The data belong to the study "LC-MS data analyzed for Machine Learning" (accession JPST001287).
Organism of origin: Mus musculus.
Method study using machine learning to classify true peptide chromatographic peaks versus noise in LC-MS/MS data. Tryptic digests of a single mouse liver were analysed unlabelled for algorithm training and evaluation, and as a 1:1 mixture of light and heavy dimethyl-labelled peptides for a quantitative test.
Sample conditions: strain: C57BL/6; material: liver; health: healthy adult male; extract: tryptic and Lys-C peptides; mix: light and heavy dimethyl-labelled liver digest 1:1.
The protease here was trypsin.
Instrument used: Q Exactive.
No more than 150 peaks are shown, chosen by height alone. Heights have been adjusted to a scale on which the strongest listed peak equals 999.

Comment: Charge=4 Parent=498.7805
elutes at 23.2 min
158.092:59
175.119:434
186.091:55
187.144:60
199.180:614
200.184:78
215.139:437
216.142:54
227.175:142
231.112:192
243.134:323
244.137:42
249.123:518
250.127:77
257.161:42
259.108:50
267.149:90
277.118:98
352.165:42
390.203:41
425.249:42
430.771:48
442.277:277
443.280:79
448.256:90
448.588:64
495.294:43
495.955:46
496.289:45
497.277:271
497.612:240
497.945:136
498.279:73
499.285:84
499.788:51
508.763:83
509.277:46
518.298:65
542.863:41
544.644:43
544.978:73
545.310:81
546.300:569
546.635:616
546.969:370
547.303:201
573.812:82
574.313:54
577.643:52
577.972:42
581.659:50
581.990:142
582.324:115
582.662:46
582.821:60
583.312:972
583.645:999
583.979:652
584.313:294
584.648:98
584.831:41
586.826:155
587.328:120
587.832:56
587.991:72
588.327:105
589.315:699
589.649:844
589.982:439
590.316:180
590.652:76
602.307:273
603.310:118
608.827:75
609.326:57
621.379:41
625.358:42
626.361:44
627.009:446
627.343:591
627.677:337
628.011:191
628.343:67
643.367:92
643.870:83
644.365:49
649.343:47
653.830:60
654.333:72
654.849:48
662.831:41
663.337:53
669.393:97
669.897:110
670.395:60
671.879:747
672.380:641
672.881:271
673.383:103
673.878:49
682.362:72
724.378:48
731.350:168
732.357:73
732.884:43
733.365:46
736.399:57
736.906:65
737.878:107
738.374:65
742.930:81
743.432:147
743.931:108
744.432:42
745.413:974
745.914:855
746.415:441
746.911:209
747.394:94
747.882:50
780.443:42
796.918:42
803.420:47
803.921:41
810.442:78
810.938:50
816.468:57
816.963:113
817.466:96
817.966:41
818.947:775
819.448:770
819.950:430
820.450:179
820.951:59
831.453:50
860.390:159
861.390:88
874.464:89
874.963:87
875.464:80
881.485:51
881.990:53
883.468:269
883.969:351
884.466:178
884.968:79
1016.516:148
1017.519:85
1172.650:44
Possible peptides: {"ILEFFGLK(me2)K(me2)EEC(cam)PAVR": "90%"}
Calculated mass: 1991.0914 Da | Mass error: +0.7 ppm | Intensity explained: 69% | Protein: Protein disulfide-isomerase (P4hb, P09103) | Measured neutral mass: 1991.093 Da | Residues the ladder does not order: P13-V15
Annotation:
158.092  y1-NH3
175.119  y1
199.180  a2
200.184  a2 isotope
215.139  internal-LE-CO
216.142  internal-LE-CO isotope
227.175  b2
243.134  internal-LE
244.137  internal-LE isotope
249.123  internal-EF-CO
250.127  internal-EF-CO isotope
257.161  y2-NH3
259.108  internal-EF-H2O
277.118  internal-EF
352.165  internal-FFG
390.203  internal-LEF
425.249  y4-NH3
442.277  y4
443.280  y4 isotope
448.256  y11³⁺
448.588  y11³⁺ isotope
508.763  y8²⁺
546.300  y13³⁺
546.635  y13³⁺ isotope
546.969  y13³⁺ 2nd isotope
547.303  y13³⁺ 3rd isotope
586.826  y9²⁺
587.328  y9²⁺ isotope
587.832  y9²⁺ 2nd isotope
589.315  y14³⁺
589.649  y14³⁺ isotope
589.982  y14³⁺ 2nd isotope
590.316  y14³⁺ 3rd isotope
602.307  y5
603.310  y5 isotope
627.009  y15³⁺
627.343  y15³⁺ isotope
627.677  y15³⁺ 2nd isotope
628.011  y15³⁺ 3rd isotope
643.367  y10²⁺
643.870  y10²⁺ isotope
644.365  y10²⁺ 2nd isotope
671.879  y11²⁺
672.380  y11²⁺ isotope
672.881  y11²⁺ 2nd isotope
673.383  y11²⁺ 3rd isotope
731.350  y6
732.357  y6 isotope
733.365  y6 2nd isotope
736.906  y12-NH3²⁺
745.413  y12²⁺
745.914  y12²⁺ isotope
746.415  y12²⁺ 2nd isotope
746.911  y12²⁺ 3rd isotope
818.947  y13²⁺
819.448  y13²⁺ isotope
819.950  y13²⁺ 2nd isotope
820.450  y13²⁺ 3rd isotope
860.390  y7
861.390  y7 isotope
874.464  y14-H2O²⁺
874.963  y14-H2O²⁺ isotope
875.464  y14-H2O²⁺ 2nd isotope
883.468  y14²⁺
883.969  y14²⁺ isotope
884.466  y14²⁺ 2nd isotope
884.968  y14²⁺ 3rd isotope
1016.516  y8
1017.519  y8 isotope
1172.650  y9